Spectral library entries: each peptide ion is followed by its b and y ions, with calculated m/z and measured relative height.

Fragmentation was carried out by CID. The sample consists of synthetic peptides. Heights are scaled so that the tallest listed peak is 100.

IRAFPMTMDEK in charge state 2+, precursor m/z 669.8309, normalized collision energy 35
270.192/5 = b(2)+
276.155/20 = y(2)+
293.179/3 = b(5)++
341.230/4 = b(3)+
391.182/4 = y(3)+
409.223/2 = b(7)++
426.186/2 = y(7)++
474.743/1 = b(8)++
488.298/17 = b(4)+
499.720/5 = y(8)++
522.223/5 = y(4)+
532.257/1 = b(9)++
535.238/1 = y(9)++
585.351/2 = b(5)+
596.778/4 = b(10)++
613.289/4 = y(10)++
623.271/8 = y(5)+
716.391/11 = b(6)+
817.439/11 = b(7)+
851.364/19 = y(7)+
948.479/13 = b(8)+
998.432/3 = y(8)+
1063.506/100 = b(9)+
1069.469/9 = y(9)+
1192.549/31 = b(10)+

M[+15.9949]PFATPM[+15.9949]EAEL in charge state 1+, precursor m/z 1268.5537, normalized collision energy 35
463.201/1 = b(4)+
564.249/10 = b(5)+
705.312/100 = y(6)+
806.360/24 = y(7)+
808.337/2 = b(7)+
877.397/8 = y(8)+
937.379/7 = b(8)+
1008.417/12 = b(9)+
1024.466/12 = y(9)+
1121.518/3 = y(10)+
1137.459/29 = b(10)+

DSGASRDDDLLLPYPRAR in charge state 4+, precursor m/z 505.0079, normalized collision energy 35
175.119/2 = y(1)+
203.066/4 = b(2)+
331.125/2 = b(4)+
366.898/1 = y(9)+++
380.217/21 = y(6)++
436.759/14 = y(7)++
460.173/2 = b(9)++
493.301/16 = y(8)++
516.715/4 = b(10)++
533.958/2 = y(13)+++
549.843/6 = y(9)++
573.257/5 = b(11)++
586.648/12 = y(15)+++
605.655/100 = y(16)+++
629.799/3 = b(12)++
634.666/1 = y(17)+++

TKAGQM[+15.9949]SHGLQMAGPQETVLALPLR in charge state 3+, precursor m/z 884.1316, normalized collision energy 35
288.203/3 = y(2)+
301.187/2 = b(3)+
341.734/4 = y(6)++
360.671/2 = b(7)++
385.256/46 = y(3)+
429.200/2 = b(8)++
441.792/6 = y(8)++
457.711/4 = b(9)++
486.267/8 = b(5)+
498.340/39 = y(4)+
506.314/3 = y(9)++
514.253/4 = b(10)++
569.377/52 = y(5)+
570.343/29 = y(10)++
578.282/8 = b(11)++
618.869/31 = y(11)++
633.302/8 = b(6)+
643.803/11 = b(12)++
647.380/19 = y(12)++
679.321/42 = b(13)++
682.461/92 = y(6)+
707.832/44 = b(14)++
720.334/7 = b(7)+
748.419/10 = y(14)++
756.358/20 = b(15)++
781.529/39 = y(7)+
812.448/27 = y(15)++
820.388/51 = b(16)++
857.393/44 = b(8)+
897.501/5 = y(17)++
914.415/6 = b(9)+
935.433/33 = b(18)++
966.030/11 = y(18)++
984.967/71 = b(19)++
1009.546/11 = y(19)++
1011.620/58 = y(9)+
1027.499/10 = b(10)+
1041.509/48 = b(20)++
1077.028/79 = b(21)++
1083.064/7 = y(20)++
1133.570/100 = b(22)++
1139.678/25 = y(10)+
1147.093/11 = y(21)++
1155.557/11 = b(11)+
1175.604/29 = y(22)++
1182.096/10 = b(23)++
1211.122/71 = y(23)++
1236.731/54 = y(11)+
1238.638/23 = b(24)++
1275.170/3 = y(24)++
1286.598/6 = b(12)+
1293.753/44 = y(12)+
1357.635/11 = b(13)+
1364.790/17 = y(13)+
1414.657/22 = b(14)+
1511.709/4 = b(15)+
1639.768/2 = b(16)+

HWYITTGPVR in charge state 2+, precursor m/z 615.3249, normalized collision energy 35
324.146/41 = b(2)+
371.240/3 = y(3)+
428.262/7 = y(4)+
487.209/9 = b(3)+
528.269/2 = b(9)++
529.309/7 = y(5)+
546.795/5 = y(9)++
600.293/14 = b(4)+
630.357/21 = y(6)+
701.341/2 = b(5)+
743.441/29 = y(7)+
802.388/3 = b(6)+
859.410/2 = b(7)+
906.504/100 = y(8)+
1055.531/3 = b(9)+
1092.584/30 = y(9)+

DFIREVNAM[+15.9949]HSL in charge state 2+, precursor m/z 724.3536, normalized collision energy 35
263.103/1 = b(2)+
344.658/3 = y(6)++
356.193/11 = y(3)+
376.187/1 = b(3)+
437.725/1 = b(7)++
473.243/2 = b(8)++
503.228/7 = y(4)+
532.288/6 = b(4)+
536.764/3 = y(9)++
546.761/2 = b(9)++
574.265/9 = y(5)+
593.306/43 = y(10)++
615.290/24 = b(10)++
658.806/100 = b(11)++
661.330/8 = b(5)+
666.840/51 = y(11)++
688.308/17 = y(6)+
760.399/14 = b(6)+
787.377/7 = y(7)+
874.442/11 = b(7)+
916.419/3 = y(8)+
945.479/17 = b(8)+
1072.520/2 = y(9)+
1092.514/31 = b(9)+
1185.604/1 = y(10)+
1229.573/2 = b(10)+

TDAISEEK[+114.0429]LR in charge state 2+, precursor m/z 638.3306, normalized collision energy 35
217.082/14 = b(2)+
288.119/40 = b(3)+
401.203/11 = b(4)+
438.233/6 = y(6)++
488.235/3 = b(5)+
494.733/5 = b(8)++
530.341/50 = y(3)+
587.807/4 = y(9)++
617.278/4 = b(6)+
659.383/20 = y(4)+
746.320/3 = b(7)+
788.426/21 = y(5)+
875.458/100 = y(6)+
988.542/15 = y(7)+
1059.579/4 = y(8)+
1101.542/6 = b(9)+

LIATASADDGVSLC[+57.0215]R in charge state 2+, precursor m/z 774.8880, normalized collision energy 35
227.175/4 = b(2)+
298.213/6 = b(3)+
335.150/13 = y(2)+
399.260/6 = b(4)+
448.234/14 = y(3)+
470.297/13 = b(5)+
496.727/2 = y(9)++
535.266/100 = y(4)+
540.243/3 = y(10)++
557.329/6 = b(6)+
575.761/2 = y(11)++
626.285/19 = y(12)++
628.366/10 = b(7)+
634.334/7 = y(5)+
661.804/42 = y(13)++
691.356/28 = y(6)+
718.346/3 = y(14)++
743.393/23 = b(8)+
806.383/19 = y(7)+
858.420/13 = b(9)+
915.442/5 = b(10)+
921.409/49 = y(8)+
992.447/36 = y(9)+
1014.510/34 = b(11)+
1079.479/77 = y(10)+
1101.542/7 = b(12)+
1150.516/26 = y(11)+
1214.626/6 = b(13)+
1251.563/18 = y(12)+
1322.600/15 = y(13)+
1374.657/4 = b(14)+

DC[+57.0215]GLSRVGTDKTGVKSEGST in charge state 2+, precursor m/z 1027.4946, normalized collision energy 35
333.086/1 = b(3)+
608.289/10 = y(6)+
645.809/2 = b(12)++
689.304/7 = b(6)+
707.357/2 = y(7)+
723.854/2 = b(14)++
764.378/7 = y(8)+
787.901/17 = b(15)++
788.372/11 = b(7)+
804.913/3 = y(16)++
831.417/3 = b(16)++
845.393/3 = b(8)+
861.455/1 = y(17)++
865.426/7 = y(9)+
889.966/5 = y(18)++
895.939/23 = b(17)++
924.449/9 = b(18)++
946.441/15 = b(9)+
967.965/14 = b(19)++
969.981/100 = y(19)++
993.521/39 = y(10)+
1061.468/53 = b(10)+
1108.548/2 = y(11)+
1189.563/9 = b(11)+
1209.596/1 = y(12)+
1266.617/4 = y(13)+
1290.611/4 = b(12)+
1347.632/4 = b(13)+
1365.686/3 = y(14)+
1446.701/14 = b(14)+
1574.796/3 = b(15)+
1608.819/1 = y(16)+

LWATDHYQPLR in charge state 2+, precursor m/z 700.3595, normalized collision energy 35
288.203/3 = y(2)+
300.171/23 = b(2)+
371.208/8 = b(3)+
385.256/56 = y(3)+
407.222/11 = y(6)++
444.206/1 = b(7)++
464.735/6 = y(7)++
472.255/4 = b(4)+
508.235/2 = b(8)++
513.314/30 = y(4)+
515.259/14 = y(8)++
550.778/100 = y(9)++
556.762/2 = b(9)++
587.282/11 = b(5)+
613.304/4 = b(10)++
643.817/40 = y(10)++
676.378/50 = y(5)+
724.341/19 = b(6)+
813.437/70 = y(6)+
887.405/24 = b(7)+
928.464/37 = y(7)+
1015.463/48 = b(8)+
1029.511/41 = y(8)+
1100.548/65 = y(9)+
1112.516/1 = b(9)+
1225.600/11 = b(10)+
1286.628/1 = y(10)+

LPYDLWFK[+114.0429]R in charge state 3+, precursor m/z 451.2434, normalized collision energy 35
175.119/4 = y(1)+
209.132/1 = y(2)++
211.144/3 = b(2)+
282.666/16 = y(3)++
374.207/2 = b(3)+
375.706/13 = y(4)++
417.257/25 = y(2)+
432.248/57 = y(5)++
489.234/10 = b(4)+
489.761/3 = y(6)++
564.325/37 = y(3)+
571.293/19 = y(7)++
589.306/1 = b(8)++
602.318/19 = b(5)+
619.819/100 = y(8)++
750.405/3 = y(4)+
788.398/8 = b(6)+

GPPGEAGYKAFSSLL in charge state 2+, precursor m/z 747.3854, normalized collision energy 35
245.186/7 = y(2)+
252.134/5 = b(3)+
309.156/5 = b(4)+
332.218/3 = y(3)+
383.229/1 = y(7)++
419.250/6 = y(4)+
429.211/2 = b(9)++
438.198/27 = b(5)+
464.761/2 = y(8)++
493.271/1 = y(9)++
509.235/30 = b(6)+
528.790/2 = y(10)++
538.264/4 = b(11)++
566.257/18 = b(7)+
581.780/6 = b(12)++
593.311/4 = y(11)++
621.822/6 = y(12)++
625.296/11 = b(13)++
637.356/8 = y(6)+
670.348/45 = y(13)++
681.838/100 = b(14)++
718.875/26 = y(14)++
729.320/48 = b(8)+
765.451/28 = y(7)+
857.415/33 = b(9)+
928.452/44 = b(10)+
985.535/54 = y(9)+
1056.572/48 = y(10)+
1075.521/58 = b(11)+
1162.553/24 = b(12)+
1185.615/7 = y(11)+
1242.636/12 = y(12)+
1249.585/22 = b(13)+
1339.689/57 = y(13)+
1362.669/2 = b(14)+